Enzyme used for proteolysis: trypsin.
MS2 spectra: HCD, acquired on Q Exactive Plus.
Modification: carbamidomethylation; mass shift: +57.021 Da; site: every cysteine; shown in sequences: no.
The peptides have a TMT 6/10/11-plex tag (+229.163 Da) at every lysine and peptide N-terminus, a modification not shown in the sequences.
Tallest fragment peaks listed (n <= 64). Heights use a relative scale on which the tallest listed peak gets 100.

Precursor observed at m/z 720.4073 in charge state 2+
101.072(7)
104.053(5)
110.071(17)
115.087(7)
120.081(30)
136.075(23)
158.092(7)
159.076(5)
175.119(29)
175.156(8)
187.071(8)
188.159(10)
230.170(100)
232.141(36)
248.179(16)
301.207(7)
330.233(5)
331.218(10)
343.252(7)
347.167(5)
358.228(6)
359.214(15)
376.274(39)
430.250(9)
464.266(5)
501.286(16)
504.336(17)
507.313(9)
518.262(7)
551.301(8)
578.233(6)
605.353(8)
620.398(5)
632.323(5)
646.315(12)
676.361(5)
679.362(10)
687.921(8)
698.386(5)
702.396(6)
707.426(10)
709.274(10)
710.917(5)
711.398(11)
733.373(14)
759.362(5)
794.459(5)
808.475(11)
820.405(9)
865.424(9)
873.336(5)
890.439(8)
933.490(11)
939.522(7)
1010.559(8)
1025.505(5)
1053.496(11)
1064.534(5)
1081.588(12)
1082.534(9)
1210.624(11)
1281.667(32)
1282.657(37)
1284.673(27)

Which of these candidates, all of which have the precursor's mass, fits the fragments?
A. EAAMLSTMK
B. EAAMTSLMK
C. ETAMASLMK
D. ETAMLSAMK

Best fit: B

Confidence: very strong
Identified fragments: 376.274 (y1), 507.313 (y2), 620.398 (y3), 707.426 (y4), 808.475 (y5), 939.522 (y6), 1010.559 (y7), 1081.588 (y8), 359.214 (b1), 430.250 (b2), 501.286 (b3), 632.323 (b4), 733.373 (b5), 820.405 (b6), 933.490 (b7), 1064.534 (b8), 331.218 (a1), 711.398 (p-H2O++), 104.053 (immonium M), 230.170 (cleaved tag)